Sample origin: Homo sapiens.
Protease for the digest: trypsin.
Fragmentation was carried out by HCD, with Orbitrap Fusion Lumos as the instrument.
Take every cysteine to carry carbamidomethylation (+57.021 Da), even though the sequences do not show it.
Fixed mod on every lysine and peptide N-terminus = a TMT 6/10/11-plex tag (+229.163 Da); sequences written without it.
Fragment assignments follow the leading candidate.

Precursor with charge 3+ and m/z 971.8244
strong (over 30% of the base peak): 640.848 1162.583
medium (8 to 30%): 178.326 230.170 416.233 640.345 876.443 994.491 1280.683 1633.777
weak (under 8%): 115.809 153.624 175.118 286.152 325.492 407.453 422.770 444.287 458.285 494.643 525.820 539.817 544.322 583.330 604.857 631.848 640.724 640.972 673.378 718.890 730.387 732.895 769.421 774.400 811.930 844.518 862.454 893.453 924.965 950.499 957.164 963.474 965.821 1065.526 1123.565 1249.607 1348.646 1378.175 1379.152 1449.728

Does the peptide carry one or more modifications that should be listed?
No.

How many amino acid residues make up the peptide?
The peptide is 23 residues long.

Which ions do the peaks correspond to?
y1 175.118, tag ion 230.170, y2-NH3 286.152, b2 416.233, b4++ 422.770, b5++ 458.285, b6++ 539.817, y4 544.322, b7++ 583.330, b8-H2O++ 631.848, b8++ 640.848, y6 730.387, b10++ 732.895, b11-H2O++ 774.400, b12++ 811.930, b4 844.518, b13++ 876.443, y7 893.453, b14++ 924.965, precursor-H2O+++ 965.821, y8 994.491, y9 1065.526, y10 1162.583, y21++ 1249.607, b8 1280.683, y12 1348.646, y15 1633.777

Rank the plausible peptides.
ADAKAYSDPSTGEPATYGELQQR (99%)

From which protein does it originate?
Plectin (PLEC, Q15149), residues 3313 to 3335.